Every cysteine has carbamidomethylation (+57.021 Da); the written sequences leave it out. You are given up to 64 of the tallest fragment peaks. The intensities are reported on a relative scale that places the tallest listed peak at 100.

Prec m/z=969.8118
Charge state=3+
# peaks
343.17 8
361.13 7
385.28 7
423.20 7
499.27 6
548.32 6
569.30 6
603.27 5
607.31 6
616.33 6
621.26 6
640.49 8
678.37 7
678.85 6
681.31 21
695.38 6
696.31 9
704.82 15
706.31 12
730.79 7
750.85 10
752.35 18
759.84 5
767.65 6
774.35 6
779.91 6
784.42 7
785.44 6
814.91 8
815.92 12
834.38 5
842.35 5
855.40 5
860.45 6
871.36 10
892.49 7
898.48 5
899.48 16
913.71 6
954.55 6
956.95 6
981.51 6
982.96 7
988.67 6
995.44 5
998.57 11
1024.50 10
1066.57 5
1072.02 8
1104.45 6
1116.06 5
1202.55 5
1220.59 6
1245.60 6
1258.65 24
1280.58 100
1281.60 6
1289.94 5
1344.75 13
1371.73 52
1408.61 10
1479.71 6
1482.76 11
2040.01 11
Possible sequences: {"RLLGADSANVFNIQEPEETAANQEYK": "fairly confident"}
Modifications: none
Monoisotopic mass: 2906.4046 Da
Precursor mass error: +3.1 ppm
Cleavages seen: 9 of 25
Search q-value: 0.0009
Peaks accounted for: 499.27: b10(2+), 681.31: y5, 695.38: b7-18, 696.31: y12-17(2+), 704.82: y12(2+), 752.35: y6, 759.84: y13-18(2+), 784.42: b8, 814.91: b15(2+), 898.48: b9, 1258.65: b12, 1371.73: b13, 1408.61: y12, 1482.76: b14-17

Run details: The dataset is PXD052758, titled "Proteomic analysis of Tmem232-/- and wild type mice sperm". organism=Mus musculus. The sample: material: sperm from caudal epididymis; time: 8 weeks old; multiplexed genotypes: Tmem232 knockout and wild type. Proteolytic enzyme: trypsin. The peptides were measured on timsTOF Pro. The software merged each recognised isotope cluster into one peak at charge 1.